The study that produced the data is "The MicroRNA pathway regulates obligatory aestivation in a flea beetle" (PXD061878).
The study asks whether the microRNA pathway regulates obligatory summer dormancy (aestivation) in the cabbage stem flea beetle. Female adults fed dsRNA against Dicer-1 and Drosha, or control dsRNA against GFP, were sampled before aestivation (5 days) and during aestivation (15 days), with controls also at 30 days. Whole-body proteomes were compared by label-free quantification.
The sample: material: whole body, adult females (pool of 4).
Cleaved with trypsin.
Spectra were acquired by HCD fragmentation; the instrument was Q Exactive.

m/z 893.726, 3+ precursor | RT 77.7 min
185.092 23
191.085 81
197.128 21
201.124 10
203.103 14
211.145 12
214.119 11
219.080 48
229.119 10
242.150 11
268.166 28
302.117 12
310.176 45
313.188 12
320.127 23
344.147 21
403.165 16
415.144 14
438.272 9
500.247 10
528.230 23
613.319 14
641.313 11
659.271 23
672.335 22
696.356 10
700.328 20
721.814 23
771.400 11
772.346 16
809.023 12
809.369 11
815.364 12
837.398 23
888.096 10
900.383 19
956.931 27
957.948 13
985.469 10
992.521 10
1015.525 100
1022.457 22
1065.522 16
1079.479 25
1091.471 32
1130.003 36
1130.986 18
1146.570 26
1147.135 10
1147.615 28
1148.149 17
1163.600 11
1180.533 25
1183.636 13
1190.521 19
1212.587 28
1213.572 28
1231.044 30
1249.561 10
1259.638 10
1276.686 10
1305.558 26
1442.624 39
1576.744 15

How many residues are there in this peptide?
Length: 22 residues.

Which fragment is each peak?
internal TT-18 = 185.092, a2 = 191.085, internal ID-28 = 201.124, internal TT = 203.103, b2 = 219.080, internal ID = 229.119, b3-18 = 302.117, y2 = 310.176, b3 = 320.127, b4-18 = 403.165, y5 = 700.328, y11^2 = 721.814, y6 = 815.364, y14^2 = 900.383, y15^2 = 956.931, y16^2 = 1022.457, y17^2 = 1079.479, y8 = 1091.471, y18^2 = 1130.003, y19^2 = 1180.533, y9 = 1190.521, y20^2 = 1231.044, y10 = 1305.558, y11 = 1442.624

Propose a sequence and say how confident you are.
{"SMTTTNMIDEIHDVFEDNFEYK": 0.99}

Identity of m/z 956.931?
Identity of m/z 956.931: y15^2 - the last 15 residues (IDEIHDVFEDNFEYK), charge 2+.

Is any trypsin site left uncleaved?
No missed cleavages.

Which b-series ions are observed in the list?
b2 and b3.